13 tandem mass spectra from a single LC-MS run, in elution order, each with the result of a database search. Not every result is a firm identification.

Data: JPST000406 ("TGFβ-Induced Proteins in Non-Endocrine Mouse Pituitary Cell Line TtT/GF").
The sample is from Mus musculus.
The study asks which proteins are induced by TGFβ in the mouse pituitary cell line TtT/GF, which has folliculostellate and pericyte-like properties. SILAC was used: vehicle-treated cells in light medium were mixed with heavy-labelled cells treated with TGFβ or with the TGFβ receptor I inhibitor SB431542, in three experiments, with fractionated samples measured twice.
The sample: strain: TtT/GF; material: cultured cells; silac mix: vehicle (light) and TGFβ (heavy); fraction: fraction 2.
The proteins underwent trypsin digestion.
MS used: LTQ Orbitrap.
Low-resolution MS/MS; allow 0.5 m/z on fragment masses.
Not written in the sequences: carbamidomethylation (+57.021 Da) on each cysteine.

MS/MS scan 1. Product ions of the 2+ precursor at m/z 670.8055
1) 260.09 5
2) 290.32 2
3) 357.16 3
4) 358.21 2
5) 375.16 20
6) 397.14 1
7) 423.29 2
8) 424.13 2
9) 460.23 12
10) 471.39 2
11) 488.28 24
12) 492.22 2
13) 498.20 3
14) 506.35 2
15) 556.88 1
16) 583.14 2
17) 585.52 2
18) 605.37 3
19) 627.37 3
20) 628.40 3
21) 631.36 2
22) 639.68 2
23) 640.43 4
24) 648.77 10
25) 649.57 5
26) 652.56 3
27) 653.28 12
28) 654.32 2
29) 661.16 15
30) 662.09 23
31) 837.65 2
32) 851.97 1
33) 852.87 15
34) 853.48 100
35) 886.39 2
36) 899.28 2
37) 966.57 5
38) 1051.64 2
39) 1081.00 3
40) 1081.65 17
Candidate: MQDIPEETESR[Label:13C(6)]
Posterior probability: 99%
Peak assignments:
- y4, 498.20
- y5, 627.37
- y7, 853.48
- y8, 966.57
- y9, 1081.65
- y10++, 605.37
- b2, 260.09
- b3, 375.16
- b4, 488.28
- b3-H2O, 357.16
- b4-NH3, 471.39
- a4, 460.23
- p-H2O++, 662.09

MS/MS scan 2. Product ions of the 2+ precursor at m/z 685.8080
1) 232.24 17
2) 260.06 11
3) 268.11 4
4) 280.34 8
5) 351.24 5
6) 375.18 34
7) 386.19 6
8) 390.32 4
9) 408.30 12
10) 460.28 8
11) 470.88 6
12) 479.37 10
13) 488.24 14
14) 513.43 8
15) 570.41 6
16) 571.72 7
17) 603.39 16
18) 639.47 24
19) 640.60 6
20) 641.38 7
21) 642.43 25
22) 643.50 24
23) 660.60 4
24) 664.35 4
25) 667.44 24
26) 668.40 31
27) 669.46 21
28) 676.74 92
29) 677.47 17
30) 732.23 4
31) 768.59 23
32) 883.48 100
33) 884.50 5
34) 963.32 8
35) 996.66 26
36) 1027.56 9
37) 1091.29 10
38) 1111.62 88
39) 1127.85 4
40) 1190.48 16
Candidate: CVDIDECAQVR[Label:13C(6)]
Posterior probability: 99%
Peak assignments:
- y2, 280.34
- y3, 408.30
- y4, 479.37
- y5, 639.47
- y6, 768.59
- y7, 883.48
- y8, 996.66
- y9, 1111.62
- b2, 260.06
- b3, 375.18
- b4, 488.24
- b5, 603.39
- b6, 732.23
- b8, 963.32
- b9, 1091.29
- b10, 1190.48
- y3-H2O, 390.32
- a2, 232.24
- a4, 460.28
- p-H2O++, 676.74
- y5 M+1, 640.60
- y7 M+1, 884.50

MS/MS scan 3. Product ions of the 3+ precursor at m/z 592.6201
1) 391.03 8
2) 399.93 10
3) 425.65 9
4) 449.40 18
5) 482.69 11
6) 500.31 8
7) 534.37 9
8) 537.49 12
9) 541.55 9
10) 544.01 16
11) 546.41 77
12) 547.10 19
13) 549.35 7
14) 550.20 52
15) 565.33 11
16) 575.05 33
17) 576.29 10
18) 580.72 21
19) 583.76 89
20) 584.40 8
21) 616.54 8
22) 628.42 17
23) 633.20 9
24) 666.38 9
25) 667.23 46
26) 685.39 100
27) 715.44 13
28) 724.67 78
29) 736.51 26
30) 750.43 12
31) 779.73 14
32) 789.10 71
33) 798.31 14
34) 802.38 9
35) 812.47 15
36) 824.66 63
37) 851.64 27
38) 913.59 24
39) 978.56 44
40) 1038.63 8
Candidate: GAAEDGDK[Label:13C(6)]LDIGNTEMK[Label:13C(6)]
Posterior probability: 99%
Peak assignments:
- y5, 628.42
- y6, 685.39
- y7++, 399.93
- y8, 913.59
- y12++, 667.23
- y13++, 724.67
- y14++, 789.10
- y15++, 824.66
- y15+++, 550.20
- b8, 750.43
- b10, 978.56
- b11++, 546.41
- b12++, 575.05
- b16++, 812.47
- y13-H2O++, 715.44
- b11-H2O++, 537.49

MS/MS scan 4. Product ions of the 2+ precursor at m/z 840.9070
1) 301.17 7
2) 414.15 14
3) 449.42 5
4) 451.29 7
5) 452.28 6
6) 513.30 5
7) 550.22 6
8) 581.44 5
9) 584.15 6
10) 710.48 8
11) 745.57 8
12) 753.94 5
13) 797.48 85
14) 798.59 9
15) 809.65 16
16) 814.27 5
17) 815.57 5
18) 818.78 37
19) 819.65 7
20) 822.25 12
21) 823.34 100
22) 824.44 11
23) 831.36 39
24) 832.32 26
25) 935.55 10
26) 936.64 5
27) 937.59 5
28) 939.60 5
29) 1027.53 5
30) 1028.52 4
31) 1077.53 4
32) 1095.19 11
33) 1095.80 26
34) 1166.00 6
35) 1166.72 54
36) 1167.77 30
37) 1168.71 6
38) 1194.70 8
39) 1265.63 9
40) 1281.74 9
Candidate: EQAASVGTQVEEAAER[Label:13C(6)]
Posterior probability: 90%
Peak assignments:
- y5, 581.44
- y6, 710.48
- y7, 809.65
- y10, 1095.80
- y11, 1194.70
- y12, 1281.74
- y10-H2O, 1077.53
- a3, 301.17

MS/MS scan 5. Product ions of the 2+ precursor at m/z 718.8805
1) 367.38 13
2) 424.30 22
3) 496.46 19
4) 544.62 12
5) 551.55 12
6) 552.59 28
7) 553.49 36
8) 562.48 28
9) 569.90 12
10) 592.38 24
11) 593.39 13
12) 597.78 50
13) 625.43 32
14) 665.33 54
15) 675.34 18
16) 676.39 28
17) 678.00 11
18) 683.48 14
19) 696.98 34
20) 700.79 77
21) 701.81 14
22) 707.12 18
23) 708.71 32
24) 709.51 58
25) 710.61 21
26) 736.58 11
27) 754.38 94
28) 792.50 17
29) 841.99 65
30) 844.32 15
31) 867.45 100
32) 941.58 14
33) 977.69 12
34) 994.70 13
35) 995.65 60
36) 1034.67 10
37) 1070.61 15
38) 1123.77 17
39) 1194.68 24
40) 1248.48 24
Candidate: ELAQQIEEETIK[Label:13C(6)]
Posterior probability: 99%
Peak assignments:
- y3, 367.38
- y4, 496.46
- y5, 625.43
- y6, 754.38
- y7, 867.45
- y8, 995.65
- y9, 1123.77
- y9++, 562.48
- y10, 1194.68
- y10++, 597.78
- b6, 683.48
- b8, 941.58
- b9, 1070.61
- y8-H2O, 977.69
- b4-H2O, 424.30
- y9-H2O++ or b5-NH3, 553.49
- p-H2O++, 709.51

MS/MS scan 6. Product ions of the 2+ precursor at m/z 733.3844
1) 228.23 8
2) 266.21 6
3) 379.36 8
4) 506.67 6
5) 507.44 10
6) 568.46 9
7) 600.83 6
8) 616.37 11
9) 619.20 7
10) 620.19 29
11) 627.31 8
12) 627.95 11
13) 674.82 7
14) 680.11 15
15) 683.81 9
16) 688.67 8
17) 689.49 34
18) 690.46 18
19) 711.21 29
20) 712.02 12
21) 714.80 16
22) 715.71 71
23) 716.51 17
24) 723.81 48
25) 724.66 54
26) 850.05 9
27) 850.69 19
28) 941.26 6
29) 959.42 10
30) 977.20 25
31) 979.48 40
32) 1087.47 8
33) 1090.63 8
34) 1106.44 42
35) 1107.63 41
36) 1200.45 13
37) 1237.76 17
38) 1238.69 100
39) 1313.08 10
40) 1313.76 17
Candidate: VQMQEDDIQLLK[Label:13C(6)]
Posterior probability: 99%
Peak assignments:
- y2, 266.21
- y3, 379.36
- y4, 507.44
- y7, 850.69
- y8, 979.48
- y9, 1107.63
- y10, 1238.69
- y11++, 683.81
- b2, 228.23
- b5, 616.37
- b8, 959.42
- b9, 1087.47
- b10, 1200.45
- b11, 1313.76
- y9-NH3, 1090.63
- y11-H2O++, 674.82
- b8-H2O, 941.26
- y10++ or y5, 620.19
- p-H2O++, 724.66

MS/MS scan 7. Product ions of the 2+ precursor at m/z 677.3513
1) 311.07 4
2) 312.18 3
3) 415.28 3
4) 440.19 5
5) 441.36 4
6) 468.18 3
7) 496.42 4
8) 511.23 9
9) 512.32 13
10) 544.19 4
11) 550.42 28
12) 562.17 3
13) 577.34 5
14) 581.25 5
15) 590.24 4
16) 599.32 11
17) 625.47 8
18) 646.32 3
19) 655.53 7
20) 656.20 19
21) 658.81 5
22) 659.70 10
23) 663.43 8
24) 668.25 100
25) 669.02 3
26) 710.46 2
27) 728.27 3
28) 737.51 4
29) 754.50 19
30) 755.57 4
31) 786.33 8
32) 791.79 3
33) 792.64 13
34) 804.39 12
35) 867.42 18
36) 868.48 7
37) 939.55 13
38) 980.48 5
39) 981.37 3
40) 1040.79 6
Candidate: no peptide assigned

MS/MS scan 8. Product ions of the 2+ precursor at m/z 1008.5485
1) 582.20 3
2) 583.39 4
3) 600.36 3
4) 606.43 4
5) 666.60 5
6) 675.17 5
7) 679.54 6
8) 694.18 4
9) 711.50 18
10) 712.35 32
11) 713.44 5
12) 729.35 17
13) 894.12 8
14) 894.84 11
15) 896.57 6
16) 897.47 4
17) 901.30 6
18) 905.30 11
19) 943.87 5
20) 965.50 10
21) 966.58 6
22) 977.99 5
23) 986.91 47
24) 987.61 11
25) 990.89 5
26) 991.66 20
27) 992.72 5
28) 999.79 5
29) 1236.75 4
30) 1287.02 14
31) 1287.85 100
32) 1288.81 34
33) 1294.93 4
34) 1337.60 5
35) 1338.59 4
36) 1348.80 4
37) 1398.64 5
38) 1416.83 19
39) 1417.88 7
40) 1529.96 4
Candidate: NTAEALEPSPTLILQDVAK[Label:13C(6)]
Posterior probability: 90%
Peak assignments:
- y6, 679.54
- y8, 905.30
- y12, 1287.85
- y13, 1416.83
- y14, 1529.96
- y17++, 901.30
- b6, 600.36
- b7, 729.35
- b13, 1337.60
- b6-H2O, 582.20
- b6-NH3, 583.39
- b7-H2O, 711.50
- b7-NH3, 712.35
- b9-NH3, 896.57
- p-H2O++, 999.79
- b7-NH3 M+1, 713.44
- b9-NH3 M+1, 897.47
- y12 M+1, 1288.81
- b13 M+1, 1338.59
- y13 M+1, 1417.88

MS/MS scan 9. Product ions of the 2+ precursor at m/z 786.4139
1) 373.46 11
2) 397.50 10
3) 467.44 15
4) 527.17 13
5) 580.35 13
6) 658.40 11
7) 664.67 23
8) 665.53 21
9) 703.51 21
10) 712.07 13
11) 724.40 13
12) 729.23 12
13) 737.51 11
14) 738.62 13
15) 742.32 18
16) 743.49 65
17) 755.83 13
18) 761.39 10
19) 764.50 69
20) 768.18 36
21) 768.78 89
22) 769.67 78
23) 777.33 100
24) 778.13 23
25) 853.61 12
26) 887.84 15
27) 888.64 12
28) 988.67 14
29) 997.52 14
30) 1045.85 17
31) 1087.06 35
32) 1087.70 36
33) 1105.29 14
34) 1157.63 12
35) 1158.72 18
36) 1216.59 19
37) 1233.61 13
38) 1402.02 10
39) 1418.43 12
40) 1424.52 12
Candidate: ELLESFDSALQSVK[Label:13C(6)]
Posterior probability: 99%
Peak assignments:
- y4, 467.44
- y5, 580.35
- y7, 738.62
- y8, 853.61
- y10, 1087.70
- y11, 1216.59
- b11, 1233.61
- p-H2O++, 777.33

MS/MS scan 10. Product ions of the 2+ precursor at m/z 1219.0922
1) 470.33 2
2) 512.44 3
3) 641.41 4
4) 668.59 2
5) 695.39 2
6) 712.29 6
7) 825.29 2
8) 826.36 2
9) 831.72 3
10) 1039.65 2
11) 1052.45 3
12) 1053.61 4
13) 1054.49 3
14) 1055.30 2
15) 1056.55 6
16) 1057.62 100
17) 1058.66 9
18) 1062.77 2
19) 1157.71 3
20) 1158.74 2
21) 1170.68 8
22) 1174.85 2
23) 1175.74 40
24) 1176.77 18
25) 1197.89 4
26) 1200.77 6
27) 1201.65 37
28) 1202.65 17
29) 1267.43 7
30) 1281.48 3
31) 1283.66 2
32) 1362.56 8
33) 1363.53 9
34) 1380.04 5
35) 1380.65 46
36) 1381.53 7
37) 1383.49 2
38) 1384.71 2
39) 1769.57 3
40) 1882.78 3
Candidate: VFIM[Oxidation]DNCEELIPEYLNFIR[Label:13C(6)]
Posterior probability: 90%
Peak assignments:
- y5, 668.59
- y6, 831.72
- y8, 1057.62
- y9, 1170.68
- y10, 1283.66
- b10, 1267.43
- b11, 1380.65
- b14, 1769.57
- b15, 1882.78
- y8-H2O, 1039.65
- b11-H2O, 1362.56
- b11-NH3, 1363.53
- y8 M+1, 1058.66
- b11 M+1, 1381.53

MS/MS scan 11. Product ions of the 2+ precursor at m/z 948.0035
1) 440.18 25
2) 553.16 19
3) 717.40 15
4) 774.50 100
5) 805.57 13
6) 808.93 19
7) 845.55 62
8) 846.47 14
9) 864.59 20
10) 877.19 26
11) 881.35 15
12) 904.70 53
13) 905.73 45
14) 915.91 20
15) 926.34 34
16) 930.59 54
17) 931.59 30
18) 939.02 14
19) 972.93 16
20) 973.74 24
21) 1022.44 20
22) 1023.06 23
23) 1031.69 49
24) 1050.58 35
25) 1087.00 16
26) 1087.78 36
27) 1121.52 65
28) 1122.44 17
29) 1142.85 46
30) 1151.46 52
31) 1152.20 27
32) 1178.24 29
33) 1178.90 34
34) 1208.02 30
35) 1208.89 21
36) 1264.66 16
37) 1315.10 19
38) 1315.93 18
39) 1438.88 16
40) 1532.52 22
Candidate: EDLVFIFWAPENAPLK[Label:13C(6)]
Posterior probability: 90%
Peak assignments:
- y7, 774.50
- y8, 845.55
- y9, 1031.69
- y10, 1178.90
- y12, 1438.88
- b6, 717.40
- b7, 864.59
- b8, 1050.58
- b9, 1121.52
- p-H2O++, 939.02
- b9 M+1, 1122.44

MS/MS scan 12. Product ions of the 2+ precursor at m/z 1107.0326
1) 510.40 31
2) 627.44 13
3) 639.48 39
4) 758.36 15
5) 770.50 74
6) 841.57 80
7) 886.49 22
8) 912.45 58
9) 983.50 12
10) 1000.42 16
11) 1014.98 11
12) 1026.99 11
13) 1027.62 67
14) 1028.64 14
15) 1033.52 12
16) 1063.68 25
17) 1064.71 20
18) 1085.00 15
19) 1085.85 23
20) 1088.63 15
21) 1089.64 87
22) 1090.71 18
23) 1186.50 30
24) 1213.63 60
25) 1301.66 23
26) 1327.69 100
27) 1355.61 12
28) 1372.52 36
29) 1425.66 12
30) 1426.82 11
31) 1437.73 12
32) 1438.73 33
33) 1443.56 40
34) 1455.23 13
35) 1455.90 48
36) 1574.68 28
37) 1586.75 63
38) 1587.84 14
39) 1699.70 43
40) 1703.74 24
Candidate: LASEILMQNWDAAMEDLTR[Label:13C(6)]
Posterior probability: 99%
Peak assignments:
- y4, 510.40
- y5, 639.48
- y6, 770.50
- y7, 841.57
- y8, 912.45
- y9, 1027.62
- y10, 1213.63
- y11, 1327.69
- y12, 1455.90
- y13, 1586.75
- y14, 1699.70
- y17++, 1014.98
- b6, 627.44
- b7, 758.36
- b8, 886.49
- b9, 1000.42
- b10, 1186.50
- b11, 1301.66
- b12, 1372.52
- b13, 1443.56
- b14, 1574.68
- b15, 1703.74
- y12-H2O, 1437.73
- b9-NH3, 983.50
- b12-NH3, 1355.61
- b13-H2O, 1425.66
- y9 M+1, 1028.64
- b13-H2O M+1, 1426.82
- y13 M+1, 1587.84

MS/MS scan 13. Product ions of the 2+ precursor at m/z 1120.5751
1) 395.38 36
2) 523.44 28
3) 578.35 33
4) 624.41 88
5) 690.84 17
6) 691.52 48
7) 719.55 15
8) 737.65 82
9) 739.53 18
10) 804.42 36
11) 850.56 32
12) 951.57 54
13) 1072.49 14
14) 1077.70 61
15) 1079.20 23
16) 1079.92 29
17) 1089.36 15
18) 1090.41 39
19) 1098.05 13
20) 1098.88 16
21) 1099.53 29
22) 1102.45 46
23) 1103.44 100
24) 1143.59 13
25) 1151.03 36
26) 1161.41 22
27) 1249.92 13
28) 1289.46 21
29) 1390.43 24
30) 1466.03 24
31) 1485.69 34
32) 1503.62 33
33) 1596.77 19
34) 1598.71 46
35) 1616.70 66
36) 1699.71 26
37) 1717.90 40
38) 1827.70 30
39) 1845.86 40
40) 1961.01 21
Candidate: TGDAISVMSEVAQTLLTQDVR[Label:13C(6)]
Posterior probability: 99%
Peak assignments:
- y3, 395.38
- y4, 523.44
- y5, 624.41
- y6, 737.65
- y7, 850.56
- y8, 951.57
- y9, 1079.92
- y10, 1151.03
- y11, 1249.92
- y13, 1466.03
- y14, 1596.77
- b11, 1090.41
- b12, 1161.41
- b13, 1289.46
- b14, 1390.43
- b15, 1503.62
- b16, 1616.70
- b17, 1717.90
- b18, 1845.86
- b19, 1961.01
- y6-H2O, 719.55
- b11-H2O, 1072.49
- b12-H2O, 1143.59
- b15-H2O, 1485.69
- b17-H2O, 1699.71